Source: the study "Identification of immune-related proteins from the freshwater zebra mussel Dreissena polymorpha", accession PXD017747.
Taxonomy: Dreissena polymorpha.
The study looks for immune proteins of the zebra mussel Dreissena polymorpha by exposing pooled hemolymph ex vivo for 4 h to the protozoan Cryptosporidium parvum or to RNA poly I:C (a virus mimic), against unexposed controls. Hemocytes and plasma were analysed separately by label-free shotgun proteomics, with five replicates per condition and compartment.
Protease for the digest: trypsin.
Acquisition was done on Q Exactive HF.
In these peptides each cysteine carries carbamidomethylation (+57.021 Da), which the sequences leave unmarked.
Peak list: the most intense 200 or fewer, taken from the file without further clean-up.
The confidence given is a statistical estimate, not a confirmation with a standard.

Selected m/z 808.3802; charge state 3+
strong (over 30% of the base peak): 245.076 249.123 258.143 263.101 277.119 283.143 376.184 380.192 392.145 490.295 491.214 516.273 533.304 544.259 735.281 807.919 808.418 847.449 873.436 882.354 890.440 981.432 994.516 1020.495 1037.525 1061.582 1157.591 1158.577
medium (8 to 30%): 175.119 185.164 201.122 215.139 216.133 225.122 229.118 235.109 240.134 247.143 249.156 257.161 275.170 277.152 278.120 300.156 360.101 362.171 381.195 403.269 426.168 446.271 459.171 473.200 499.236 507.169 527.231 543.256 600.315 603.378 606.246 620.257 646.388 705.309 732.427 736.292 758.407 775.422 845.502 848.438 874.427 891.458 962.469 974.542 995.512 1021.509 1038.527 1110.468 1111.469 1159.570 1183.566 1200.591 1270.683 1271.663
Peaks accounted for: y2 +QK = 275.170 | y3 +K(+43.01) = 446.271 | y4 +S = 533.304 | y5 +L = 646.388 | y6 +E = 775.422 | y8 +FD = 1037.525 | y9 +Y = 1200.591 | b2 +FE = 277.119 | b3 +V = 376.184 | b4 +D = 491.214 | b5 +E = 620.257 | b6 +D = 735.281 | b7 +F = 882.354 | b8 +V = 981.432 | b9 +E = 1110.468 | y2-H2O = 257.161 | y2-NH3 = 258.143 | y4-NH3 = 516.273 | y6-NH3 = 758.407 | y7-NH3 = 873.436 | y8-NH3 = 1020.495 | y9-NH3 = 1183.566 | b4-H2O = 473.200 | a2 = 249.123 | internal-LS = 201.122 | internal-EV = 229.118 | internal-DF-CO = 235.109 | internal-DE = 245.076 | internal-FV = 247.143 | internal-DF = 263.101 | internal-LY = 277.152 | internal-DED = 360.101 | internal-DFV = 362.171 | internal-EDF = 392.145 | internal-YFD = 426.168 | internal-VDED = 459.171 | internal-DEDF = 507.169 | b2 iso1 = 278.120 | y8 iso1 = 1038.527 | b9 iso1 = 1111.469
Ranked matches:
  FEVDEDFVELYFDELSK(+43.01)QK [high]
Modifications: carbamylation on K17 | Molecular formula: C111H159N23O38 | Monoisotopic mass: 2422.1216 Da | Explained intensity: 55% | Bond coverage: 15 of 18